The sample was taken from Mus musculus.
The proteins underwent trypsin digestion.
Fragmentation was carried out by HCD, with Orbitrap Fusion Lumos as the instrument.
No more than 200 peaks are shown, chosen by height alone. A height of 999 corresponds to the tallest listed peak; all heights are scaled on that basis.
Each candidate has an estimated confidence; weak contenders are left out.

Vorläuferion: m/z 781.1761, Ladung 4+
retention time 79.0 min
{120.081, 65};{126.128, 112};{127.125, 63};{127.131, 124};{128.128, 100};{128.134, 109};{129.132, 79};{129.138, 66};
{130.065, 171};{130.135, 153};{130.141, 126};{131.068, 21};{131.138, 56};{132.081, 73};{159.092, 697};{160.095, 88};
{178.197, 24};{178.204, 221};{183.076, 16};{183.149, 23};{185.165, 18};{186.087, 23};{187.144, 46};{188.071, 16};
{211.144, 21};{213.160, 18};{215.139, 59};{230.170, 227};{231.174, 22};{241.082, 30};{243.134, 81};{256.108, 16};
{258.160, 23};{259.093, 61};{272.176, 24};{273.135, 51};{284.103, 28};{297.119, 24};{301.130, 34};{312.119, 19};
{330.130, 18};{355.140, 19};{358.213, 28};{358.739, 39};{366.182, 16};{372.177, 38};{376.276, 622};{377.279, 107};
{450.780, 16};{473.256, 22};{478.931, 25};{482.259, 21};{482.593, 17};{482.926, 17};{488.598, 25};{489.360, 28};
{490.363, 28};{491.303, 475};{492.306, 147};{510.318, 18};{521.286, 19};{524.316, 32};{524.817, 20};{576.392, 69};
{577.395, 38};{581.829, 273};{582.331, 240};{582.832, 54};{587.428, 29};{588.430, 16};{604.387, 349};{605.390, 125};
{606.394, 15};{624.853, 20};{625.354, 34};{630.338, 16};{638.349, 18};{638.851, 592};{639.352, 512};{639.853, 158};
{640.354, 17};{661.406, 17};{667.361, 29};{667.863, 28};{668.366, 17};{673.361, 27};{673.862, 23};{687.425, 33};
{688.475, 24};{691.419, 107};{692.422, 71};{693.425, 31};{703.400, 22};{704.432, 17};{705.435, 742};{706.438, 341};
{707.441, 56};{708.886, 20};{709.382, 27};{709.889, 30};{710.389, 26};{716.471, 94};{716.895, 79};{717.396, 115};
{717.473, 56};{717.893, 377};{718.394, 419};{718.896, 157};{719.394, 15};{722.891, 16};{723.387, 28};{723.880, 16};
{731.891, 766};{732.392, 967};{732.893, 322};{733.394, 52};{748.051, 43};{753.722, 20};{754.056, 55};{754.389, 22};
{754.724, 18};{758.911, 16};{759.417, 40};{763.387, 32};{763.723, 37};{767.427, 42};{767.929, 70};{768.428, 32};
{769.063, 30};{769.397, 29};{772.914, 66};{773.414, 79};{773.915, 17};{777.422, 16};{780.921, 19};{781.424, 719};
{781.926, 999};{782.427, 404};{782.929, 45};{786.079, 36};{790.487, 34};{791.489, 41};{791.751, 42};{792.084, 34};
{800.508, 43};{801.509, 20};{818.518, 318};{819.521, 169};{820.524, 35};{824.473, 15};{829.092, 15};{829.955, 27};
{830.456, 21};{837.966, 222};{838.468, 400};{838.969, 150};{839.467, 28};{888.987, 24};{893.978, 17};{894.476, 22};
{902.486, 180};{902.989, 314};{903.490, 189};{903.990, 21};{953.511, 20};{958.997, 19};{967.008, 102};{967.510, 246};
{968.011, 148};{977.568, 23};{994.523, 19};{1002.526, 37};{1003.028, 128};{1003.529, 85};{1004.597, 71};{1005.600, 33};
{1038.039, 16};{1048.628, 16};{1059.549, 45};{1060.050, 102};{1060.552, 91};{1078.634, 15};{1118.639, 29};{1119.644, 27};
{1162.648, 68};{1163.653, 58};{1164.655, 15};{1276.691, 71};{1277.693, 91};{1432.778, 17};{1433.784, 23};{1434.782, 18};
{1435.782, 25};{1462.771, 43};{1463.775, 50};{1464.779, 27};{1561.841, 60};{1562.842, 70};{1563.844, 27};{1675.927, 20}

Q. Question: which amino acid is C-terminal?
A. K (lysine).

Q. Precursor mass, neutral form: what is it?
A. 3120.675 Da = 4 × (m/z − 1.00728).

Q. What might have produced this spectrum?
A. (tmt)-K(tmt)EPSFDNWVIEEANWLTLDK(tmt), 0.99

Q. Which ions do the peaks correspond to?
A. 376.276 is y1, 491.303 is y2, 604.387 is y3, 705.435 is y4, 818.518 is y5, 1004.597 is y6, 1118.639 is y7, 1038.039 is y15++, 587.428 is b1, 716.471 is b2, 358.739 is b2++, 450.780 is b4++, 524.316 is b5++, 1162.648 is b6, 581.829 is b6++, 1276.691 is b7, 638.851 is b7++, 1462.771 is b8, 731.891 is b8++, 1561.841 is b9, 837.966 is b10++, 902.486 is b11++, 967.008 is b12++, 1002.526 is b13++, 1059.549 is b14++, 687.425 is y4-H2O, 800.508 is y5-H2O, 630.338 is b7-NH3++, 722.891 is b8-H2O++, 772.914 is b9-NH3++, 893.978 is b11-NH3++, 688.475 is a2, 1434.782 is a8, 185.165 is VI-CO internal, 186.087 is AN internal, 187.144 is LT-CO internal, 213.160 is VI internal, 215.139 is LT internal, 241.082 is EE-H2O internal, 243.134 is IE internal, 259.093 is EE internal, 273.135 is NW-CO internal, 301.130 is NW internal, 312.119 is EEA-H2O internal, 330.130 is EEA internal, 372.177 is IEE internal, 120.081 is Imm-F, 159.092 is Imm-W, 230.170 is whole tag, 126.128 is reporter, 127.125 is reporter, 127.131 is reporter, 128.128 is reporter, 128.134 is reporter, 129.132 is reporter, 129.138 is reporter, 130.135 is reporter, 130.141 is reporter, 131.138 is reporter, 160.095 is Imm-W 13C, 231.174 is whole tag 13C, 377.279 is y1 13C, 492.306 is y2 13C, 524.817 is b5++ 13C, 582.331 is b6++ 13C, 582.832 is b6++ 13C2, 588.430 is b1 13C, 605.390 is y3 13C, 606.394 is y3 13C2, 639.352 is b7++ 13C, 639.853 is b7++ 13C2, 640.354 is b7++ 13C3, 706.438 is y4 13C, 707.441 is y4 13C2, 717.473 is b2 13C, 732.392 is b8++ 13C, 732.893 is b8++ 13C2, 733.394 is b8++ 13C3, 773.414 is b9-NH3++ 13C, 773.915 is b9-NH3++ 13C2, 801.509 is y5-H2O 13C, 819.521 is y5 13C, 820.524 is y5 13C2, 838.468 is b10++ 13C, 838.969 is b10++ 13C2, 839.467 is b10++ 13C3, 894.476 is b11-NH3++ 13C, 902.989 is b11++ 13C, 903.490 is b11++ 13C2, 903.990 is b11++ 13C3, 1005.600 is y6 13C, 1060.050 is b14++ 13C, 1060.552 is b14++ 13C2, 1119.644 is y7 13C, 1163.653 is b6 13C, 1164.655 is b6 13C2, 1277.693 is b7 13C, 1435.782 is a8 13C, 1463.775 is b8 13C, 1464.779 is b8 13C2, 1562.842 is b9 13C, 1563.844 is b9 13C2

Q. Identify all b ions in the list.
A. b1, b2, b4, b5, b6, b7, b8, b9, b10, b11, b12, b13 and b14.